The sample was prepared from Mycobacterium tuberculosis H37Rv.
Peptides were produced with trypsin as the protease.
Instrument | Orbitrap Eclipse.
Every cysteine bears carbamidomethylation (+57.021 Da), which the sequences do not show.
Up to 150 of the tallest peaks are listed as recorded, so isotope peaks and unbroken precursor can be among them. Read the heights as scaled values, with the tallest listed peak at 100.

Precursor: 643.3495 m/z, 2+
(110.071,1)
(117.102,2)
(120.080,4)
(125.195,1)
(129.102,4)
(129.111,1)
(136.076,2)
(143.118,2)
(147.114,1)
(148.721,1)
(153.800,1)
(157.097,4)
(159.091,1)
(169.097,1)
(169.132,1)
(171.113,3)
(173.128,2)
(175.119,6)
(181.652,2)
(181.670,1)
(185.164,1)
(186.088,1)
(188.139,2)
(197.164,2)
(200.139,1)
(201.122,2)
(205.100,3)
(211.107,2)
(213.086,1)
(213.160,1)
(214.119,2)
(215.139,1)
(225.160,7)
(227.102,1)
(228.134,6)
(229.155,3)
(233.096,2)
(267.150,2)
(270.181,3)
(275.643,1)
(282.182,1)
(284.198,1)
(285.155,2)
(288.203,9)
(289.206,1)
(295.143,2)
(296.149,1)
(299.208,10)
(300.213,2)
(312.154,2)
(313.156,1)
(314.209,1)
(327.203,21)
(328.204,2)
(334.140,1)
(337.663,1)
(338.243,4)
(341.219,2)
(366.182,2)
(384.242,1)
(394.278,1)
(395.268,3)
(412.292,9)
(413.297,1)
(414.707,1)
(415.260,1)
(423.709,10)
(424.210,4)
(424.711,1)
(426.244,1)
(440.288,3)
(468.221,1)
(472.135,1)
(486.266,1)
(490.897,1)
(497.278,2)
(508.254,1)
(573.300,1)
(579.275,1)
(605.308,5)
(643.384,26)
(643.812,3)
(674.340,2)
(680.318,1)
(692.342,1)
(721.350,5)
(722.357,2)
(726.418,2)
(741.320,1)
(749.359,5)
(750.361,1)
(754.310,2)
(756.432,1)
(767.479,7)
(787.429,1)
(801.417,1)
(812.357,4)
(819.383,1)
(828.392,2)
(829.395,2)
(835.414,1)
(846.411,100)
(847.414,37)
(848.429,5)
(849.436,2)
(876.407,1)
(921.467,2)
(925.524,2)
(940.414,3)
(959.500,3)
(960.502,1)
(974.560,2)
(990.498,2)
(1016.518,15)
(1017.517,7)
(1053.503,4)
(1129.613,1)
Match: GVIGLPGSPFGER
Probability: 99%
Modified residues: none; Chemical formula: C58H92N16O17; Calculated mass: 1284.6826 Da; Explained intensity: 61%; Cleavages seen: 10 of 12; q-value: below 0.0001; Order not fixed by the main ion series: G1-V2, G11-E12
Labelled peaks: {"120.080": "imm. F", "129.102": "a2", "143.118": "int IG-28", "157.097": "b2", "171.113": "int IG", "175.119": "y1", "185.164": "int VI-28", "213.160": "int VI", "270.181": "b3", "284.198": "int IGL", "299.208": "a4", "300.213": "a4+i", "327.203": "b4", "328.204": "b4+i", "334.140": "int FGE", "337.663": "y6-18(2+)", "366.182": "y7-18(2+)", "412.292": "a5", "413.297": "a5+i", "414.707": "y8-18(2+)", "423.709": "y8(2+)", "424.210": "y8(2+)+i", "424.711": "y8(2+)+2i", "440.288": "b5", "508.254": "y4", "605.308": "y5", "674.340": "y6-18", "692.342": "y6", "749.359": "y7", "750.361": "y7+i", "828.392": "y8-18", "829.395": "y8-17", "846.411": "y8", "847.414": "y8+i", "925.524": "b10", "959.500": "y9", "960.502": "y9+i", "1016.518": "y10", "1017.517": "y10+i", "1129.613": "y11"}